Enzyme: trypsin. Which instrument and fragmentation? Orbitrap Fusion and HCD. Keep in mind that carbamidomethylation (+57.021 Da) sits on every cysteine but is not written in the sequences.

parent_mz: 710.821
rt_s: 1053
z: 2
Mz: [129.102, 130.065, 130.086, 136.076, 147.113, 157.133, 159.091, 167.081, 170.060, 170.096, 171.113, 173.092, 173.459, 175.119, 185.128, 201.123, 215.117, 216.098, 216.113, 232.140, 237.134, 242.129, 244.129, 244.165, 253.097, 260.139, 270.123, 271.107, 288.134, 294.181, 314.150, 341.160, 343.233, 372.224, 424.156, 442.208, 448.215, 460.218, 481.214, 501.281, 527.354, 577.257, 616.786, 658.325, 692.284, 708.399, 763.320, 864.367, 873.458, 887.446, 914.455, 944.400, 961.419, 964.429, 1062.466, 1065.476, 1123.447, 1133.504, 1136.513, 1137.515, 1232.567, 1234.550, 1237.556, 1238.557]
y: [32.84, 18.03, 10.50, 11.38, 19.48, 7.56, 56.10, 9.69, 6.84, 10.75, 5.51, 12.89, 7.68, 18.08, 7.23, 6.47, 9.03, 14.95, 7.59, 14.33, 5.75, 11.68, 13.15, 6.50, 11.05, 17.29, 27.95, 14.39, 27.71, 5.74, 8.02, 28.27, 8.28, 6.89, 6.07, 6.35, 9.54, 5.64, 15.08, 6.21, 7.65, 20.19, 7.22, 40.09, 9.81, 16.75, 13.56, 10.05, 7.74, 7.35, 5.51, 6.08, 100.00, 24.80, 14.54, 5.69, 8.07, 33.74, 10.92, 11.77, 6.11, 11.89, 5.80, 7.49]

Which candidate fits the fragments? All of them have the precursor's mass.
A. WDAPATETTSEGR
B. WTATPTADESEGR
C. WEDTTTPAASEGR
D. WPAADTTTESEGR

It is B, WTATPTADESEGR.

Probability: 99%
Marked peaks:
175.119 y1
232.140 y2
448.215 y4
577.257 y5
692.284 y6
763.320 y7
864.367 y8
961.419 y9
481.214 y9^2
1062.466 y10
1133.504 y11
1234.550 y12
288.134 b2
460.218 b4
658.325 b6
944.400 y9-17
270.123 b2-18
341.160 b3-18
442.208 b4-18
260.139 a2
173.092 int(TA)
159.091 Imm-W